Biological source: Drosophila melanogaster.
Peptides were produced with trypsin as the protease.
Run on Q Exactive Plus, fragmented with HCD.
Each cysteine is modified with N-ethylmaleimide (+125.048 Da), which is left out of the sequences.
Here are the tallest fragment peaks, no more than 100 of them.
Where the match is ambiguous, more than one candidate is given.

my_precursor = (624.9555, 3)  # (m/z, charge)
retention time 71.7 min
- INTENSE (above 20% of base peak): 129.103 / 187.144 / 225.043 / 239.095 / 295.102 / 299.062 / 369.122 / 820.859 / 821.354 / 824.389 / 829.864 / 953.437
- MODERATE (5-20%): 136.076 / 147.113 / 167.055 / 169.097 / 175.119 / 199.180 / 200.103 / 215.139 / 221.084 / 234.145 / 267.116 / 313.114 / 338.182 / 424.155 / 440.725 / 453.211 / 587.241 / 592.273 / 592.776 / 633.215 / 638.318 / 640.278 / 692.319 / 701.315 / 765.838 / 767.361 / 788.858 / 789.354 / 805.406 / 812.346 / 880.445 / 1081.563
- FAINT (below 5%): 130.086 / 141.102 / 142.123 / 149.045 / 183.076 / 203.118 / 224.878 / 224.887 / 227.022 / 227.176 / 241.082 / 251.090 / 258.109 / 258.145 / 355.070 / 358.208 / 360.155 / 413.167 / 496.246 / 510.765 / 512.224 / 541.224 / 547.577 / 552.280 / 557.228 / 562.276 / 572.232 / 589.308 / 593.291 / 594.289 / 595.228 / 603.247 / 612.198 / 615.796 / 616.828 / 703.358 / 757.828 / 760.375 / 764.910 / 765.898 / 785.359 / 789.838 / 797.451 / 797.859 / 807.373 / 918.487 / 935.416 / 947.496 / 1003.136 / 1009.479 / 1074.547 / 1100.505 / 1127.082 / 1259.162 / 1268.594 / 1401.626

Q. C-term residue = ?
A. Lysine [K].

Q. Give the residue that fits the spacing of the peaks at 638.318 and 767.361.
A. A residue mass of 129.043, that of glutamate (E), matches the observed gap of 129.043.

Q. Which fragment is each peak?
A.
147.113 → y1 +K
234.145 → y2 +S
638.318 → y5 +M(+15.99)EK
767.361 → y6 +E
880.445 → y7 +L
440.725 → y7²⁺
1009.479 → y8 +E
1401.626 → y11 +DNY
765.838 → y12²⁺ +E
829.864 → y13²⁺ +Q
215.139 → b2 +TL
701.315 → b6
129.103 → y1-H2O
130.086 → y1-NH3
703.358 → y6-CH4SO
496.246 → y8-H2O²⁺
1268.594 → y10-H2O
820.859 → y13-H2O²⁺
821.354 → y13-NH3²⁺
187.144 → a2
136.076 → Imm-Y

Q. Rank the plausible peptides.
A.
1) TLQEDNYELEM(+15.99)EKSK (very high, 99%)
Further peaks fit a co-eluting peptide: M(+15.99)FEGNTVDYR [z=2] - y1 175.119, y2 338.182, b3 424.155, y3 453.211, y4 552.280, y7 824.389, y8 953.437, y9 1100.505